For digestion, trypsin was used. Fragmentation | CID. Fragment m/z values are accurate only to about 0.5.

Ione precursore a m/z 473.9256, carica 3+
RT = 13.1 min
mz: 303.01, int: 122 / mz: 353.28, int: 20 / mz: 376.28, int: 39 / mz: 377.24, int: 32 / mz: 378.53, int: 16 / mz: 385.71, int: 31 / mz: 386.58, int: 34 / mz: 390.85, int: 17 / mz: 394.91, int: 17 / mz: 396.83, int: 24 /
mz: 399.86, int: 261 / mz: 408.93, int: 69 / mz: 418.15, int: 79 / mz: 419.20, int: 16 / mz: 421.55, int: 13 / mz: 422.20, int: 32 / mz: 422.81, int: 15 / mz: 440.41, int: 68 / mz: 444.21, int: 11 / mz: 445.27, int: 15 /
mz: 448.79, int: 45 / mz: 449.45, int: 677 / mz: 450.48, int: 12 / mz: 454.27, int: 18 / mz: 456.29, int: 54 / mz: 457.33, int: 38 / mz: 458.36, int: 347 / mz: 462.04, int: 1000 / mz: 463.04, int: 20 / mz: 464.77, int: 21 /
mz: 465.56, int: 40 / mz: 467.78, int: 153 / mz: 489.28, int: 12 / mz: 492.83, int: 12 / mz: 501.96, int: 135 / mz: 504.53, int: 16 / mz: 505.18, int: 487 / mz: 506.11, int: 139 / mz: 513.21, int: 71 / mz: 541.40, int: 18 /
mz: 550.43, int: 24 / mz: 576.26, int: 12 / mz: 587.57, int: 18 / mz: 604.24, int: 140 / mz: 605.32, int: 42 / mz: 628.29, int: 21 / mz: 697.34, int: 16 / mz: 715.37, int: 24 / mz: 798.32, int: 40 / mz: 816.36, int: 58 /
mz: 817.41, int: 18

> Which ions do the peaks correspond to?
b7-H2O++: 449.45
y4: 505.18
b7++: 458.36
b6-H2O++: 399.86
p-H2O+++: 467.78
y5: 604.24
y4 isotope: 506.11
y2: 303.01
y3: 418.15
b3: 513.21
b6: 816.36
y5 isotope: 605.32
b6-H2O: 798.32
y7++: 396.83
b5: 715.37
b4: 628.29
b6 isotope: 817.41
y3 isotope: 419.20

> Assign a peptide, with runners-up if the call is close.
[TMT6plex]-GIIDSTVSDQR
Confidence: 99%

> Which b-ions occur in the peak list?
b3, b4, b5, b6 and b7.

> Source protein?
Plasma membrane calcium-transporting ATPase 1 (ATP2B1, P20020), residues 779 to 789.

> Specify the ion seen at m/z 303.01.
The peak at m/z 303.01 comes from y2, that is, the last 2 residues (QR), charge 1+.